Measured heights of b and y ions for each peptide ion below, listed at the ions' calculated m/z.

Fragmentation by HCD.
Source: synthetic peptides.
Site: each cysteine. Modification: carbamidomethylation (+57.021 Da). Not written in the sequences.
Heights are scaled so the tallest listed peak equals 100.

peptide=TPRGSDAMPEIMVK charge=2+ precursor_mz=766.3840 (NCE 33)
147.113	44	y1
199.108	6	b2
246.181	38	y2
377.222	26	y3
408.687	4	b8++
457.213	7	b9++
490.306	16	y4
521.735	31	b10++
578.277	24	b11++
614.289	21	b6
643.797	4	b12++
667.334	4	y12++
685.326	11	b7
716.401	14	y6
816.367	82	b8
918.479	8	y8
1042.462	100	b10
1155.546	37	b11
1286.587	33	b12
1385.655	17	b13

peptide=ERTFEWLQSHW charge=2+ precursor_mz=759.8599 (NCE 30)
205.097	33	y1
286.151	9	b2
342.156	100	y2
387.199	3	b3
425.198	5	b6++
429.188	53	y3
481.740	9	b7++
534.267	7	b4
545.769	6	b8++
557.247	21	y4
589.285	10	b9++
657.815	53	b10++
663.310	43	b5
670.331	19	y5
695.339	23	y10++
849.389	44	b6
856.410	13	y6
962.473	53	b7
985.453	3	y7
1090.532	78	b8
1132.521	6	y8
1177.564	89	b9
1233.569	6	y9
1314.623	12	b10

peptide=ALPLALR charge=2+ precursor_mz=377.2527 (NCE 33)
175.119	100	y1
185.128	35	b2
282.181	23	b3
288.203	11	y2
359.240	31	y3
472.324	59	y4

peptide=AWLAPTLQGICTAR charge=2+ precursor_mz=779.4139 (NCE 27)
175.119	1	y1
258.124	44	b2
371.208	45	b3
442.245	13	b4
507.234	4	y4
558.795	37	y10++
594.314	15	y11++
650.856	1	y12++
677.340	10	y6
805.398	11	y7
918.483	4	y8
1019.530	4	y9
1116.583	100	y10
1187.620	23	y11
1300.704	10	y12

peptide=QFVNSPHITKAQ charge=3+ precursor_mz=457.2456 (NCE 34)
147.076	88	y1
218.114	36	y2
276.134	5	b2
346.208	23	y3
349.203	100	y6++
375.203	2	b3
397.730	94	y7++
441.246	23	y8++
447.256	54	y4
498.267	39	y9++
512.764	2	b9++
547.801	18	y10++
560.340	43	y5
612.330	2	b11++
621.336	2	y11++
697.399	19	y6
794.452	15	y7
881.484	2	y8
995.527	2	y9

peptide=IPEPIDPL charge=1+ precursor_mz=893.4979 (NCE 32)
211.144	23	b2
229.155	39	y2
340.187	39	b3
344.182	38	y3
550.324	10	b5
554.318	64	y5
665.350	100	b6
780.414	20	y7

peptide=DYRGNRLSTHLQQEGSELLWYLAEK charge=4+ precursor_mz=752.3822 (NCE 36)
147.113	27	y1
276.155	21	y2
347.193	55	y3
381.686	3	b6++
400.867	8	b10+++
405.213	4	y6++
435.199	2	b3
438.562	7	b11+++
460.277	50	y4
461.755	4	y7++
481.248	44	b12+++
523.934	46	b13+++
532.268	9	b9++
566.948	46	b14+++
585.956	45	b15+++
600.797	99	b10++
614.966	15	b16+++
623.340	71	y5
657.339	85	b11++
657.980	38	b17+++
695.675	13	b18+++
721.368	100	b12++
733.370	3	b19+++
785.398	30	b13++
795.396	3	b20+++
809.419	86	y6
849.919	25	b14++
878.430	23	b15++
921.946	13	b16++
922.503	56	y7
986.467	88	b17++
1035.587	18	y8
1043.009	27	b18++
1099.551	17	b19++
1164.630	6	y9
1192.591	3	b20++
1308.683	6	y11

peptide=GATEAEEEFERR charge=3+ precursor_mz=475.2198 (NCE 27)
129.066	9	b2
166.114	3	y2++
175.119	3	y1
230.114	4	b3
304.169	3	y4++
331.220	5	y2
368.690	4	y5++
433.212	10	y6++
497.733	18	y7++
533.252	100	y8++
597.773	65	y9++
607.331	2	y4
648.297	82	y10++

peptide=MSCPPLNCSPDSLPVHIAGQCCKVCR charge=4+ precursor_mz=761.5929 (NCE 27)
175.119	2	y1
219.080	2	b2
335.150	2	y2
379.110	13	b3
434.218	2	y3
463.550	6	y11+++
476.163	4	b4
528.923	14	y13+++
534.231	2	y8++
562.313	1	y4
569.749	8	y9++
573.216	2	b5
595.629	3	y15+++
626.291	8	y10++
666.322	14	y17+++
686.300	6	b6
694.821	14	y11++
695.333	12	y18+++
722.344	2	y5
744.355	3	y12++
748.676	4	y19+++
786.690	3	y20+++
792.881	46	y13++
800.343	4	b7
849.423	3	y14++
856.736	20	y22+++
882.374	3	y6
889.087	100	y23+++
892.939	10	y15++
942.431	2	y24+++
950.453	4	y16++
960.374	1	b8
998.979	43	y17++
1042.495	9	y18++
1047.406	2	b9
1067.454	4	y8
1081.495	3	b20++
1122.511	3	y19++
1138.491	8	y9
1179.532	3	y20++
1241.526	1	b22++
1251.575	4	y10
1388.634	1	y11

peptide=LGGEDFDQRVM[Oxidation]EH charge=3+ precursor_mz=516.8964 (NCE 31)
156.077	100	y1
171.113	23	b2
228.134	6	b3
285.119	10	y2
357.177	1	b4
408.195	17	y6++
432.155	5	y3
465.709	3	y7++
531.223	4	y4
539.243	15	y8++
596.756	17	y9++
661.278	7	y10++
689.788	21	y11++
718.299	68	y12++
815.383	7	y6
930.410	6	y7

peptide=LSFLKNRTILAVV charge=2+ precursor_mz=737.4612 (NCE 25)
201.123	3	b2
217.155	8	y2
288.192	2	y3
348.192	8	b3
401.276	2	y4
461.276	3	b4
480.785	2	b8++
537.327	9	b9++
563.869	2	y10++
589.371	1	b5
593.869	23	b10++
629.388	65	b11++
637.403	6	y11++
678.922	100	b12++
680.919	4	y12++
859.515	2	b7
885.552	8	y8
960.562	2	b8
1013.647	6	y9
1073.647	7	b9
1126.731	2	y10
1186.731	4	b10
1257.768	7	b11
1356.836	1	b12

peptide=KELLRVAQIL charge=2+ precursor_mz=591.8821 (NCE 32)
132.102	18	y1
245.186	27	y2
258.145	9	b2
320.711	1	b5++
370.245	2	b6++
371.229	6	b3
373.245	3	y3
405.763	6	b7++
469.793	100	b8++
484.313	3	b4
526.335	66	b9++
640.414	8	b5
699.451	11	y6
739.482	5	b6
810.520	18	b7
812.535	13	y7
925.619	38	y8
938.578	55	b8
1051.662	7	b9
1054.662	37	y9